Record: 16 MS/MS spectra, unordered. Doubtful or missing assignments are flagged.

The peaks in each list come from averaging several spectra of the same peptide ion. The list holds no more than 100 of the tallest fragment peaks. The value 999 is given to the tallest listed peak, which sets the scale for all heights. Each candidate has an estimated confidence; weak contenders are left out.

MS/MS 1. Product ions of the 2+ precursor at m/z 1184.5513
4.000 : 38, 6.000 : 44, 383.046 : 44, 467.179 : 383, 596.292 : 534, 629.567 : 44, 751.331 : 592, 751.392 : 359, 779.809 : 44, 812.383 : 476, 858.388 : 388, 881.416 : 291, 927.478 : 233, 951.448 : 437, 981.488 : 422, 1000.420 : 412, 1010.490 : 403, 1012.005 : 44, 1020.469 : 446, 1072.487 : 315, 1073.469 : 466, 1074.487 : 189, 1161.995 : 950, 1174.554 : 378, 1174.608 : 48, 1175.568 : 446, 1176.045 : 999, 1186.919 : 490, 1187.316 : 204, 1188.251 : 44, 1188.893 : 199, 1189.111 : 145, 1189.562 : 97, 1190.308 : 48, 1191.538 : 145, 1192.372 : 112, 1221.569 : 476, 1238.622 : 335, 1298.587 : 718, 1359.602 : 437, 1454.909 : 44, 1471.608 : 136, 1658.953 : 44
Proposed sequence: AEEHLSTLQADTPYSEFHHR
Certainty: high, 90%
Modifications: none
Calculated mass: 2367.0880 Da
Protein: Sucrose synthase 2 (SUS1, P49036)
Fragment assignments:
m/z 467.179: b4+
m/z 596.292: y4+
m/z 812.383: y6+
m/z 881.416: b8+
m/z 951.448: y16++
m/z 1020.469: b18-NH3++
m/z 1072.487: y8+
m/z 1175.568: prec-H2O++
m/z 1176.045: prec-NH3++
m/z 1359.602: y11+

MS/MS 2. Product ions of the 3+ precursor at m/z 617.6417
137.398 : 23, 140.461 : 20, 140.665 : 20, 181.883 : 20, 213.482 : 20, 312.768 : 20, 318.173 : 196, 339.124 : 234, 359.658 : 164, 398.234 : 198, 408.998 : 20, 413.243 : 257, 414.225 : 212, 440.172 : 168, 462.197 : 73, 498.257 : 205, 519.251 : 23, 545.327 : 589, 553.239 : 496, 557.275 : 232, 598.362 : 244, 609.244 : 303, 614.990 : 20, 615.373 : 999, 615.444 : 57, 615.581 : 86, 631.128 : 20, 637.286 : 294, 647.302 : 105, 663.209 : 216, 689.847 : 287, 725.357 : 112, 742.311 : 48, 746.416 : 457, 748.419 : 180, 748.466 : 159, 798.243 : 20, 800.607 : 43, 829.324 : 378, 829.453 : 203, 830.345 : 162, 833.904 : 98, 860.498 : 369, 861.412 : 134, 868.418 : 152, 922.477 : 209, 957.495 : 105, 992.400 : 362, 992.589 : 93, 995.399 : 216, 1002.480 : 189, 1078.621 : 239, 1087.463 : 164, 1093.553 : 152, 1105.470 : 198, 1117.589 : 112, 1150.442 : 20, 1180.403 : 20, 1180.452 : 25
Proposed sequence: DGGSHVFEYLMALLNGK
Certainty: high, 90%
Modifications: none
Calculated mass: 1849.9033 Da
Fragment assignments:
m/z 318.173: y3+
m/z 398.234: int(LLNG)
m/z 413.243: y4-H2O+
m/z 414.225: y4-NH3+
m/z 440.172: int(FEY)
m/z 553.239: b6+
m/z 598.362: y6-NH3+
m/z 615.373: y6+
m/z 746.416: y7+
m/z 829.324: b8+
m/z 868.418: y16++
m/z 992.400: b9+
m/z 1087.463: b10-H2O+
m/z 1105.470: b10+

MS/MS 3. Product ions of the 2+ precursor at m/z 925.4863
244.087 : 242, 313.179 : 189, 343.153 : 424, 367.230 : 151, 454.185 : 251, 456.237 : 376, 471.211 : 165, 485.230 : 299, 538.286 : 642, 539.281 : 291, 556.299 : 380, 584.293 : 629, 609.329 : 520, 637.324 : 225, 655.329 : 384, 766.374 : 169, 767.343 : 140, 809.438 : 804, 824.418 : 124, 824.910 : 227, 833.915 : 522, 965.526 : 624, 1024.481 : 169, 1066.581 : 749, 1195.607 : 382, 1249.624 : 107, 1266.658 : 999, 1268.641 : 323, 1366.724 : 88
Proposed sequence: ALQDGVAETGVSLAYTVR
Certainty: very high, 99%
Modifications: none
Calculated mass: 1848.9581 Da
Fragment assignments:
m/z 244.087: int(QD)
m/z 313.179: b3+
m/z 343.153: int(DGVA)
m/z 485.230: b5+
m/z 538.286: y4+
m/z 539.281: y4+ 13C
m/z 556.299: a6+
m/z 584.293: b6+
m/z 609.329: y5+
m/z 637.324: b7-H2O+
m/z 655.329: b7+
m/z 766.374: b8-H2O+
m/z 767.343: b8-NH3+
m/z 809.438: y7+
m/z 824.418: y16-H2O++
m/z 824.910: y16-NH3++
m/z 965.526: y9+
m/z 1024.481: b11-NH3+
m/z 1066.581: y10+
m/z 1195.607: y11+
m/z 1249.624: y12-NH3+
m/z 1266.658: y12+

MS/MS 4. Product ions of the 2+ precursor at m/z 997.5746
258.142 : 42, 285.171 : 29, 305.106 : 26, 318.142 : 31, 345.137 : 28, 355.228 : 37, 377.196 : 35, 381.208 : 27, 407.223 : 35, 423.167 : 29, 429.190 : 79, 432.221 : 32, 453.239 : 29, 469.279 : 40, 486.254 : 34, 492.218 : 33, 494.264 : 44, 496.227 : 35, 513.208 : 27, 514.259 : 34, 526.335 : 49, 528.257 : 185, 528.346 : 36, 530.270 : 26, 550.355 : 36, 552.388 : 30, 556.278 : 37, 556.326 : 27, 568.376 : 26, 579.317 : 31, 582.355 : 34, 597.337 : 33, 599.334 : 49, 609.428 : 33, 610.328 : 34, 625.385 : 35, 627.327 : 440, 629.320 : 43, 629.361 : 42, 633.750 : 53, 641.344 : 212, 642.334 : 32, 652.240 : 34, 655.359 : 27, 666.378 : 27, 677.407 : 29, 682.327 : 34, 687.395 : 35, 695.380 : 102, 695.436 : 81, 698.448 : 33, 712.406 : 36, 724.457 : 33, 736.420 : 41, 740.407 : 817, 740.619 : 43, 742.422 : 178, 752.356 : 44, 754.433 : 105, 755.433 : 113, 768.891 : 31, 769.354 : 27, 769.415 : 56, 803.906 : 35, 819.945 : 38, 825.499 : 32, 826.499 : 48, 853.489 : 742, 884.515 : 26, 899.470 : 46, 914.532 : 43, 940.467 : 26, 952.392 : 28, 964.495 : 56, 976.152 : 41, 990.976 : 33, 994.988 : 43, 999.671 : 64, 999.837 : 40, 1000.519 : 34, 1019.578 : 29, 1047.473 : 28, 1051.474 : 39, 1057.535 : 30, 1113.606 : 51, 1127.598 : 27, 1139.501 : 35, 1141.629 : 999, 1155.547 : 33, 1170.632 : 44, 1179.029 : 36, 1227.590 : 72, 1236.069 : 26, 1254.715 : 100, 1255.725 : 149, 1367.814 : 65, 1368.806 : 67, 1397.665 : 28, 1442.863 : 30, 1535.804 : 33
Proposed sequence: AVIDEVLIPLNLDEISIK
Certainty: low, 60%
Fragment assignments:
m/z 381.208: b4-H2O+
m/z 528.257: b5+
m/z 599.334: a6+
m/z 627.327: b6+
m/z 682.327: int(PLNLDE)
m/z 712.406: a7+
m/z 740.407: b7+
m/z 825.499: a8+
m/z 853.489: b8+
m/z 1141.629: y10+
m/z 1254.715: y11+
m/z 1255.725: y11+ 13C

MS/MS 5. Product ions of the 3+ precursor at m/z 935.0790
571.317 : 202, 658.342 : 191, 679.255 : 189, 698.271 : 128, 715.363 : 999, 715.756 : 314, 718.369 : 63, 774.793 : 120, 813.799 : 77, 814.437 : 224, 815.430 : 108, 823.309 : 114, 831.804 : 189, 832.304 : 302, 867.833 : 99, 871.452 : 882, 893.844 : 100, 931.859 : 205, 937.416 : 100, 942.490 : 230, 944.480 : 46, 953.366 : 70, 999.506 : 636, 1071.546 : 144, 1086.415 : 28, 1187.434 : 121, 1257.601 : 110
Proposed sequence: DGAHPGYSDEGTC(+57.02)TVDAAGAGVGSGPELR
Certainty: high, 90%
Modifications: carbamidomethylation on C13
Calculated mass: 2802.2151 Da
Fragment assignments:
m/z 571.317: y5+
m/z 658.342: y6+
m/z 698.271: b7+
m/z 715.363: y7+
m/z 715.756: b14-H2O++
m/z 814.437: y8+
m/z 815.430: y8+ 13C
m/z 831.804: b16++
m/z 832.304: b16++ 13C
m/z 871.452: y9+
m/z 893.844: b18-H2O++
m/z 942.490: y10+
m/z 999.506: y11+
m/z 1086.415: b11+
m/z 1187.434: b12+

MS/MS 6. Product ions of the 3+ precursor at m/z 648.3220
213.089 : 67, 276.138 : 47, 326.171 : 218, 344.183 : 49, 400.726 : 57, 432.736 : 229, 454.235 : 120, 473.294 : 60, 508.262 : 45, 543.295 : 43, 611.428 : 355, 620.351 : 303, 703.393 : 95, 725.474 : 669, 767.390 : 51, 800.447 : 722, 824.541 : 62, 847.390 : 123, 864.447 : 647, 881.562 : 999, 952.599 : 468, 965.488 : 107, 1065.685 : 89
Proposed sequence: AFGM(+15.99)LAGGSGITPM(+15.99)FQVAR
Certainty: high, 90%
Modifications: oxidation on M4 and oxidation on M14
Calculated mass: 1941.9441 Da
Fragment assignments:
m/z 276.138: b3+
m/z 400.726: y7-CH4SO++
m/z 432.736: y7++
m/z 473.294: y4+
m/z 543.295: b6-CH4SO+
m/z 620.351: y5+
m/z 703.393: y6-CH4SO+
m/z 767.390: y6+
m/z 800.447: y7-CH4SO+
m/z 847.390: b10-H2O+
m/z 864.447: y7+
m/z 965.488: y8+

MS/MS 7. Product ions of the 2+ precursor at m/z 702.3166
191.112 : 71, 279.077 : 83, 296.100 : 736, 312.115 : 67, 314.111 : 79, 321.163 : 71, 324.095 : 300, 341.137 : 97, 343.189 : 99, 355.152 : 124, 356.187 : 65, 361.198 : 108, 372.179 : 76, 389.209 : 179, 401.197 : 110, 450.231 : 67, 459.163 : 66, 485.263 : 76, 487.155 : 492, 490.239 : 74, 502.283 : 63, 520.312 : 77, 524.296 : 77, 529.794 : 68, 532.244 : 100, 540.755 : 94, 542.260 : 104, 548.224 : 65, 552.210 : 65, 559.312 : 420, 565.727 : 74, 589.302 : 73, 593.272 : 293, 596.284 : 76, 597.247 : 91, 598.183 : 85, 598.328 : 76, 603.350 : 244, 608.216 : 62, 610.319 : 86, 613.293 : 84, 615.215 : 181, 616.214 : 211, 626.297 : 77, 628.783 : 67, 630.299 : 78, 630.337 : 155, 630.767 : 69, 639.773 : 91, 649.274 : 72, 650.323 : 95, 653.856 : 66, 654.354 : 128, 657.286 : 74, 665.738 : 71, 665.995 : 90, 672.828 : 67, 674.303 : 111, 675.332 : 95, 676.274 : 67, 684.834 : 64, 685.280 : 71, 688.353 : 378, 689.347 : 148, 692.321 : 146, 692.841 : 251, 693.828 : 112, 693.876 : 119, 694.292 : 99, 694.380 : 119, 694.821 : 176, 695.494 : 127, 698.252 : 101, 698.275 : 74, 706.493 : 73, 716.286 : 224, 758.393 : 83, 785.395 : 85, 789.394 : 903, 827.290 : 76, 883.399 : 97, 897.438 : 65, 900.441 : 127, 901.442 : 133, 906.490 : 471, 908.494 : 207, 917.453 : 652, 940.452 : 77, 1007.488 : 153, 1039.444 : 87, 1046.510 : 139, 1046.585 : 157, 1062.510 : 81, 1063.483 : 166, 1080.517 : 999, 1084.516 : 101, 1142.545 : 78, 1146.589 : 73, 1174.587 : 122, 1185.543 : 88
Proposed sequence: C(+57.02)YYQTEGLNQK
Certainty: very high, 99%
Modifications: carbamidomethylation on C1
Calculated mass: 1402.6187 Da
Fragment assignments:
m/z 296.100: a2+
m/z 324.095: b2+
m/z 356.187: int(LNQ)
m/z 372.179: y3-NH3+
m/z 389.209: y3+
m/z 401.197: int(TEGL)
m/z 450.231: y8-H2O++
m/z 459.163: a3+
m/z 485.263: y4-NH3+
m/z 487.155: b3+
m/z 502.283: y4+
m/z 532.244: y9-NH3++
m/z 540.755: y9++
m/z 559.312: y5+
m/z 598.183: b4-NH3+
m/z 613.293: y10-H2O++
m/z 615.215: b4+
m/z 688.353: y6+
m/z 689.347: y6+ 13C
m/z 698.252: b5-H2O+
m/z 789.394: y7+
m/z 827.290: b6-H2O+
m/z 900.441: y8-NH3+
m/z 901.442: y8-NH3+ 13C
m/z 917.453: y8+
m/z 1062.510: y9-H2O+
m/z 1063.483: y9-NH3+
m/z 1080.517: y9+

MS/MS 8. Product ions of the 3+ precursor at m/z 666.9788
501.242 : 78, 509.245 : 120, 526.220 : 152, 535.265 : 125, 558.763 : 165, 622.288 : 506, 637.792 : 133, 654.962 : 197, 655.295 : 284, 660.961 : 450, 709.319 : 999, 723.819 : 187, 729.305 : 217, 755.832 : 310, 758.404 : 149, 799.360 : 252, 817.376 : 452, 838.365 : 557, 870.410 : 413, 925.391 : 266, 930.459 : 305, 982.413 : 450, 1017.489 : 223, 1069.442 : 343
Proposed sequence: C(+57.02)VTKPGSSLSGSESSC(+57.02)ISR
Certainty: very high, 99%
Modifications: carbamidomethylation on C1 and carbamidomethylation on C16
Calculated mass: 1997.9146 Da
Fragment assignments:
m/z 509.245: b10++
m/z 526.220: y10-H2O++
m/z 622.288: y5+
m/z 660.961: prec-H2O+++
m/z 709.319: y6+
m/z 723.819: b15-H2O++
m/z 755.832: y15++
m/z 799.360: b8-H2O+
m/z 817.376: b8+
m/z 838.365: y7+
m/z 870.410: y17++
m/z 925.391: y8+
m/z 930.459: b9+
m/z 982.413: y9+
m/z 1017.489: b10+
m/z 1069.442: y10+

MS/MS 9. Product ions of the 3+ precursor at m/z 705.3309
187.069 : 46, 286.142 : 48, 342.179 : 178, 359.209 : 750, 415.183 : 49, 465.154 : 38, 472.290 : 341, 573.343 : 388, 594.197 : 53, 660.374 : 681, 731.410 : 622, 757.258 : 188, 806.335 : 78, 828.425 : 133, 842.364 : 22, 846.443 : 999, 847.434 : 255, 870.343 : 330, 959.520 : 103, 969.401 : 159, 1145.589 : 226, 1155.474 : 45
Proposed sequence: AMM(+15.99)DEYLVGEIDASTIPSR
Certainty: low, 55%
Could also be: AM(+15.99)MDEYLVGEIDASTIPSR (low, 40%)
Fragment assignments for the first candidate:
m/z 187.069: int(GE)
m/z 286.142: int(VGE)
m/z 342.179: y3-NH3+
m/z 359.209: y3+
m/z 415.183: int(GEID)
m/z 465.154: b4+
m/z 472.290: y4+
m/z 573.343: y5+
m/z 594.197: b5+
m/z 660.374: y6+
m/z 731.410: y7+
m/z 757.258: b6+
m/z 806.335: b7-CH4SO+
m/z 828.425: y8-H2O+
m/z 846.443: y8+
m/z 847.434: y8+ 13C
m/z 870.343: b7+
m/z 959.520: y9+
m/z 969.401: b8+
m/z 1145.589: y11+
m/z 1155.474: b10+

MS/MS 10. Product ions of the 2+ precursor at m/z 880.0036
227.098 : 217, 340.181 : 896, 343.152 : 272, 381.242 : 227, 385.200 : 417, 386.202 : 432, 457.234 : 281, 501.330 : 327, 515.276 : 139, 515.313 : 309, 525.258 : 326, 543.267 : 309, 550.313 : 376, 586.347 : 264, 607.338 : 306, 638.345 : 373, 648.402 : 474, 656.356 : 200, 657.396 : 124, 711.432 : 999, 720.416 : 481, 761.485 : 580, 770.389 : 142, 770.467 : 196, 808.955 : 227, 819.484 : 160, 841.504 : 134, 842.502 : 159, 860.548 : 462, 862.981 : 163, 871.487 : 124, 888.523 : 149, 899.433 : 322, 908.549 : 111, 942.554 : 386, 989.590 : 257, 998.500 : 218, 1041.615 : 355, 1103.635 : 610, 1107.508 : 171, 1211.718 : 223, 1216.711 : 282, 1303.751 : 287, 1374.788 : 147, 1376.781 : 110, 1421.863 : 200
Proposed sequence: AALEASINEVLFQIIK
Certainty: very high, 99%
Modifications: none
Calculated mass: 1757.9927 Da
Fragment assignments:
m/z 343.152: int(NEV)
m/z 385.200: b4+
m/z 386.202: int(ASIN)
m/z 501.330: y4+
m/z 515.276: a6+
m/z 525.258: b6-H2O+
m/z 543.267: b6+
m/z 638.345: b7-H2O+
m/z 648.402: y5+
m/z 656.356: b7+
m/z 761.485: y6+
m/z 770.389: b8+
m/z 808.955: y14++
m/z 860.548: y7+
m/z 871.487: prec-NH3++
m/z 899.433: b9+
m/z 989.590: y8+
m/z 998.500: b10+
m/z 1103.635: y9+
m/z 1216.711: y10+
m/z 1303.751: y11+
m/z 1374.788: y12+

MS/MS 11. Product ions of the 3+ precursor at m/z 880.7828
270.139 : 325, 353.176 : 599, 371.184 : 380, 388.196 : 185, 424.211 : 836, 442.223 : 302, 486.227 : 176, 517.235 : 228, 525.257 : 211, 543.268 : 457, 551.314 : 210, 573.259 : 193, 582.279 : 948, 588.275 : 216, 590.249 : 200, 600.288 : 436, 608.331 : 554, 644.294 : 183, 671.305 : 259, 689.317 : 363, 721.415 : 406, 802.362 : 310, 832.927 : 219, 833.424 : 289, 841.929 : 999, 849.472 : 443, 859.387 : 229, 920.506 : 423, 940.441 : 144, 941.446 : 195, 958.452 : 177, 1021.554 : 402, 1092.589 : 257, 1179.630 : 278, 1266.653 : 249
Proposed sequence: (+42.01)-AGVTATGMAGVPATFSSATAQIGGFLSK
Certainty: very high, 99%
Modifications: acetylation on the N-terminus
Calculated mass: 2639.3265 Da
Fragment assignments:
m/z 270.139: b3+
m/z 353.176: b4-H2O+
m/z 371.184: b4+
m/z 424.211: b5-H2O+
m/z 442.223: b5+
m/z 525.257: b6-H2O+
m/z 543.268: b6+
m/z 551.314: y5+
m/z 582.279: b7-H2O+
m/z 600.288: b7+
m/z 608.331: y6+
m/z 721.415: y7+
m/z 802.362: b9+
m/z 832.927: y17-H2O++
m/z 833.424: y17-NH3++
m/z 841.929: y17++
m/z 849.472: y8+
m/z 859.387: b10+
m/z 920.506: y9+
m/z 940.441: b11-H2O+
m/z 958.452: b11+
m/z 1021.554: y10+
m/z 1092.589: y11+
m/z 1179.630: y12+
m/z 1266.653: y13+

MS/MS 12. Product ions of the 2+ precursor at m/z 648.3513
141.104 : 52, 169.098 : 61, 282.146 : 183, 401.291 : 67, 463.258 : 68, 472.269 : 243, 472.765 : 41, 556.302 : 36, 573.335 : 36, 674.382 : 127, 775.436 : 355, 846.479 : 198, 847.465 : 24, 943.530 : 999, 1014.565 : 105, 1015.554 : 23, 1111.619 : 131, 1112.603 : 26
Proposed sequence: (+42.01)-AAPAPATTGDLLR
Certainty: very high, 99%
Modifications: acetylation on the N-terminus
Calculated mass: 1294.6881 Da
Fragment assignments:
m/z 141.104: int(AP-CO)
m/z 169.098: int(AP)
m/z 282.146: b3+
m/z 401.291: y3+
m/z 463.258: y9-H2O++
m/z 472.269: y9++
m/z 472.765: y9++ 13C
m/z 556.302: y11++
m/z 573.335: y5+
m/z 674.382: y6+
m/z 775.436: y7+
m/z 846.479: y8+
m/z 943.530: y9+
m/z 1014.565: y10+
m/z 1015.554: y10+ 13C
m/z 1111.619: y11+
m/z 1112.603: y11+ 13C

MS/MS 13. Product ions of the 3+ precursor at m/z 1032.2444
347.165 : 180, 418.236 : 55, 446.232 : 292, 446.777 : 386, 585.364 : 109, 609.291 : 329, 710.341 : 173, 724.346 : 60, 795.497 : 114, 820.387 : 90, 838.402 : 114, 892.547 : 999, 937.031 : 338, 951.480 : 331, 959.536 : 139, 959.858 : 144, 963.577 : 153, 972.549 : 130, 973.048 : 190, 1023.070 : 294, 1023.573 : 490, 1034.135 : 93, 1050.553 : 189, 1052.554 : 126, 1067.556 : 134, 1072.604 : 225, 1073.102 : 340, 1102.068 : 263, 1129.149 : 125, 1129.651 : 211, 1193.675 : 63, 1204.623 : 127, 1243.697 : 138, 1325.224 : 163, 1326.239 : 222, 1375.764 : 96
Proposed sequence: AFQVYTQLVTAPLVDKEDLAPPIPVLTR
Certainty: high, 90%
Modifications: none
Calculated mass: 3093.7114 Da
Fragment assignments:
m/z 347.165: b3+
m/z 418.236: a4+
m/z 446.232: b4+
m/z 446.777: y8++
m/z 585.364: y5+
m/z 609.291: b5+
m/z 710.341: b6+
m/z 795.497: y7+
m/z 820.387: b7-H2O+
m/z 838.402: b7+
m/z 892.547: y8+
m/z 937.031: y17++
m/z 951.480: b8+
m/z 959.536: y26+++
m/z 959.858: y26+++ 13C
m/z 963.577: y9+
m/z 972.549: y18++
m/z 973.048: y18++ 13C
m/z 1023.070: y19++
m/z 1023.573: y19++ 13C
m/z 1050.553: b9+
m/z 1072.604: y20++
m/z 1073.102: y20++ 13C
m/z 1102.068: b20++
m/z 1129.149: y21++
m/z 1129.651: y21++ 13C
m/z 1204.623: b11-H2O+
m/z 1243.697: y23++
m/z 1325.224: y24++

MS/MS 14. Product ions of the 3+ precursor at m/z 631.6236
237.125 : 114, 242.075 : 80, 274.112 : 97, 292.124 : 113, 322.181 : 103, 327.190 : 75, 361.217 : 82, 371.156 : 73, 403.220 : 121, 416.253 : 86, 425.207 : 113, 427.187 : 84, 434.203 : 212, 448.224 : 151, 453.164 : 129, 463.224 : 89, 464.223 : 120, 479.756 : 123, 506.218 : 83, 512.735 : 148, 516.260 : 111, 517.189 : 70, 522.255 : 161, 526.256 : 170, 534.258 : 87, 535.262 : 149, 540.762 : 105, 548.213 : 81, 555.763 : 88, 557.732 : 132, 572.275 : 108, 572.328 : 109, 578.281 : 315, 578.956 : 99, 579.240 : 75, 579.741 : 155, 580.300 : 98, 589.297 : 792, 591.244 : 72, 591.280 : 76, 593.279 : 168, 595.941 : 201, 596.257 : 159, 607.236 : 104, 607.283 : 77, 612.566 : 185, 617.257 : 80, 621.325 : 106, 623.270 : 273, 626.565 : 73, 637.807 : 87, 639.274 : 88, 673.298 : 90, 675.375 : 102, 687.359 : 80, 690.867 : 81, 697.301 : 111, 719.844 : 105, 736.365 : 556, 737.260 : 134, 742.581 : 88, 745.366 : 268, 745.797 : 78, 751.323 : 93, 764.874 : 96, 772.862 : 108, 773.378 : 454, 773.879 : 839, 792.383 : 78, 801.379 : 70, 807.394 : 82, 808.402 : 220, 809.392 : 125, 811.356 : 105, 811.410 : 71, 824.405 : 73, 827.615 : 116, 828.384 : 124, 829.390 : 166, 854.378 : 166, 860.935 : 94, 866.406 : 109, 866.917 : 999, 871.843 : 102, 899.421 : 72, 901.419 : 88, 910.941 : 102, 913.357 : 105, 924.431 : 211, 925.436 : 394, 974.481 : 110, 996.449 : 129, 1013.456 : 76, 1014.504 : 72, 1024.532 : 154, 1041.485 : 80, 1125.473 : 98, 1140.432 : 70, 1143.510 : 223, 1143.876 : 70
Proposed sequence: AHEN(+0.98)GLQENYFWLDR
Certainty: very high, 99%
Modifications: deamidation on N4
Calculated mass: 1891.8489 Da
Fragment assignments:
m/z 403.220: y3+
m/z 453.164: b4+
m/z 572.275: y4-NH3+
m/z 579.240: b10++
m/z 589.297: y4+
m/z 623.270: b6+
m/z 736.365: y5+
m/z 745.797: b12++
m/z 751.323: b7+
m/z 899.421: y6+
m/z 996.449: y7-NH3+
m/z 1013.456: y7+
m/z 1125.473: y8-NH3+
m/z 1140.432: b10-NH3+

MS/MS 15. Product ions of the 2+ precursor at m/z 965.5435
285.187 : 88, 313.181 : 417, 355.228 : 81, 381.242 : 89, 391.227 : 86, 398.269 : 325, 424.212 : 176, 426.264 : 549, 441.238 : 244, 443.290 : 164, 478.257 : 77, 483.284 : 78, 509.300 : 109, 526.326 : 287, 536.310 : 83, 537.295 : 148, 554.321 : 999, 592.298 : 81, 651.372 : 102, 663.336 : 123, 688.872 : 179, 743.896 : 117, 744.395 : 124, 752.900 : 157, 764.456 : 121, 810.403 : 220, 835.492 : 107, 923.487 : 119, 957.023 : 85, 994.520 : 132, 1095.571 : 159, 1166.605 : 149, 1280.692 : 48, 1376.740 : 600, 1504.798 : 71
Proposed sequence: AGLALQPIATAIFANSPFK
Certainty: very high, 99%
Modifications: none
Calculated mass: 1929.0724 Da
Fragment assignments:
m/z 285.187: a4+
m/z 313.181: b4+
m/z 355.228: int(GLAL)
m/z 391.227: y3+
m/z 398.269: a5+
m/z 426.264: b5+
m/z 478.257: y4+
m/z 526.326: a6+
m/z 536.310: b6-H2O+
m/z 537.295: b6-NH3+
m/z 554.321: b6+
m/z 592.298: y5+
m/z 651.372: b7+
m/z 663.336: y6+
m/z 688.872: y13++
m/z 743.896: y14-H2O++
m/z 744.395: y14-NH3++
m/z 752.900: y14++
m/z 764.456: b8+
m/z 810.403: y7+
m/z 835.492: b9+
m/z 923.487: y8+
m/z 957.023: prec-NH3++
m/z 994.520: y9+
m/z 1095.571: y10+
m/z 1166.605: y11+
m/z 1376.740: y13+
m/z 1504.798: y14+

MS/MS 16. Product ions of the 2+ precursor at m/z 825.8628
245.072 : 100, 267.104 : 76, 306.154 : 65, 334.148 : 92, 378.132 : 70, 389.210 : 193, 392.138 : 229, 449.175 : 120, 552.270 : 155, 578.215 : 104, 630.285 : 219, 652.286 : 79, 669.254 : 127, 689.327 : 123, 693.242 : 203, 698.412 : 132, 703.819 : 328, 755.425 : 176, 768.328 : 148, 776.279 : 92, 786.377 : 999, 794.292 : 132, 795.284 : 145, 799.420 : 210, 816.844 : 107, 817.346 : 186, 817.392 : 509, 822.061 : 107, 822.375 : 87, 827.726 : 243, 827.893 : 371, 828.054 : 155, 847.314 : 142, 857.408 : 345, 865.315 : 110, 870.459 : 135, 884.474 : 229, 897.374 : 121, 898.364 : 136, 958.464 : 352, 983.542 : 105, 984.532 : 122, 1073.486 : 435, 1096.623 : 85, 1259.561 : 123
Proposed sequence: DEFWDTAPHYGGQK
Certainty: very high, 99%
Modifications: none
Calculated mass: 1649.7110 Da
Fragment assignments:
m/z 245.072: b2+
m/z 306.154: int(APH)
m/z 334.148: int(FW)
m/z 389.210: y4+
m/z 392.138: b3+
m/z 449.175: int(FWD)
m/z 552.270: y5+
m/z 578.215: b4+
m/z 630.285: y11++
m/z 689.327: y6+
m/z 693.242: b5+
m/z 703.819: y12++
m/z 768.328: y13++
m/z 776.279: b6-H2O+
m/z 786.377: y7+
m/z 794.292: b6+
m/z 816.844: prec-H2O++
m/z 817.346: prec-NH3++
m/z 847.314: b7-H2O+
m/z 857.408: y8+
m/z 865.315: b7+
m/z 958.464: y9+
m/z 1073.486: y10+
m/z 1259.561: y11+

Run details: Origin (species): Zea mays. Fragmentation technique: CID.